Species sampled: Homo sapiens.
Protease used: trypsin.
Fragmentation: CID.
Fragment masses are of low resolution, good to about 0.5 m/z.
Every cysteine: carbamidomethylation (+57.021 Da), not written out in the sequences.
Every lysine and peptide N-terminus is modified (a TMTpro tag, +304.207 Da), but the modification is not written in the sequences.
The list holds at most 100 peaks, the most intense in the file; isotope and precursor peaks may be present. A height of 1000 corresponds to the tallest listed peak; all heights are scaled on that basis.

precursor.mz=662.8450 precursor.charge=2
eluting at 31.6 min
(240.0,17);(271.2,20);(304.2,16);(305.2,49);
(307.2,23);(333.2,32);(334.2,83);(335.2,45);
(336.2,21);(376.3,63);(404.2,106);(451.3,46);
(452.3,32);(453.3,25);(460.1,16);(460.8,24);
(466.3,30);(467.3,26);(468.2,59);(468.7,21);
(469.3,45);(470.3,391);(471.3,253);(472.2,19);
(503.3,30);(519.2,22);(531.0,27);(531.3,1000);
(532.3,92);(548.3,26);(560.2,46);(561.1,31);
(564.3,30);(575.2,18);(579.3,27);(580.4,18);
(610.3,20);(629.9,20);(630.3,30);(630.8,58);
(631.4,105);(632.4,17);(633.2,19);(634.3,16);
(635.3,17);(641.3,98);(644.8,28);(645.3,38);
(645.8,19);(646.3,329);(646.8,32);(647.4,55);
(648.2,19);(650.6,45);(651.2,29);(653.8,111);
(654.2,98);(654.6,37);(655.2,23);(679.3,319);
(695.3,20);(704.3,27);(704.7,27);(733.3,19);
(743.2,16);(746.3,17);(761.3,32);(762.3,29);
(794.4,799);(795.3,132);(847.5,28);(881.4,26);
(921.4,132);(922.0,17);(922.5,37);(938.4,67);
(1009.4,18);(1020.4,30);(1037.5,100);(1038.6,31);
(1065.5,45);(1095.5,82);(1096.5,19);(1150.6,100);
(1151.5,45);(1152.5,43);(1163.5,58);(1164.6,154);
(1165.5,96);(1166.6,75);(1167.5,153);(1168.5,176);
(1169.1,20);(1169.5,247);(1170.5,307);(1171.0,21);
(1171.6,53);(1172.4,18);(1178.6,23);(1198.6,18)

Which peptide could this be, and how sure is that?
VCDDSGVIR 99%

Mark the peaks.
271.2 y2-NH3 | 376.3 a1 | 404.2 b1 | 531.3 y5 | 532.3 y5 M+1 | 564.3 b2 | 646.3 y6 | 651.2 a3 | 653.8 p-H2O++ | 679.3 b3 | 761.3 y7 | 794.4 b4 | 795.3 b4 M+1 | 881.4 b5 | 921.4 y8 | 938.4 b6 | 1037.5 b7 | 1038.6 b7 M+1 | 1150.6 b8 | 1151.5 b8 M+1

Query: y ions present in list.
y5, y6, y7 and y8.

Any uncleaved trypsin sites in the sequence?
No.

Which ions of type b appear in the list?
b1, b2, b3, b4, b5, b6, b7 and b8.